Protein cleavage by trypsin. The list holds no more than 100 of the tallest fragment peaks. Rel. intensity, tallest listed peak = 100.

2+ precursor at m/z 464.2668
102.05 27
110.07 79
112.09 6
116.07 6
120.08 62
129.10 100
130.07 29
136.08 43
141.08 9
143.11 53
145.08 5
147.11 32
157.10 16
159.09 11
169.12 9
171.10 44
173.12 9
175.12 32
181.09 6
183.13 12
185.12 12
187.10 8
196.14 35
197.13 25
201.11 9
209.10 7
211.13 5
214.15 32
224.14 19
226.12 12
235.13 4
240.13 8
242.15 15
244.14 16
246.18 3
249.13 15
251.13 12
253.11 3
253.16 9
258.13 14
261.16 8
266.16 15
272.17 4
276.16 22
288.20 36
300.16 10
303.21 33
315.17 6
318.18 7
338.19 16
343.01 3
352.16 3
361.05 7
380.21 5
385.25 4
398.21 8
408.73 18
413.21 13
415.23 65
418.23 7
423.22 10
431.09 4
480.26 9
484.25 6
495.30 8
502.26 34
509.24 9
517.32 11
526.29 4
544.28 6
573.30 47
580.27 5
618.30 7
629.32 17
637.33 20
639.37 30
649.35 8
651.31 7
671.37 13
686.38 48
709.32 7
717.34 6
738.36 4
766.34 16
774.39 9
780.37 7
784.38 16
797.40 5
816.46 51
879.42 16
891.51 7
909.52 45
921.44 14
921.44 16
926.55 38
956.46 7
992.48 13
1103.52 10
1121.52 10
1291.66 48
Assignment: QLLASPGNK 0.99
Chemical formula: C40H70N12O13 | Precursor error: +0.6 ppm | Intensity explained: 18% | Backbone bonds with an ion: 7 of 8 | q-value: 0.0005 | Measured neutral mass: 926.519 Da | Order not shown by the fragments: Q1-L2
Fragment annotation: y1 at 147.11, y2 at 261.16, y3 at 318.18, y4 at 415.23, y5 at 502.26, y6 at 573.30, y7 at 686.38, b2 at 242.15, y4-17 at 398.21, y5-18 at 484.25, b2-18 at 224.14, b5-18 at 495.30, a2 at 214.15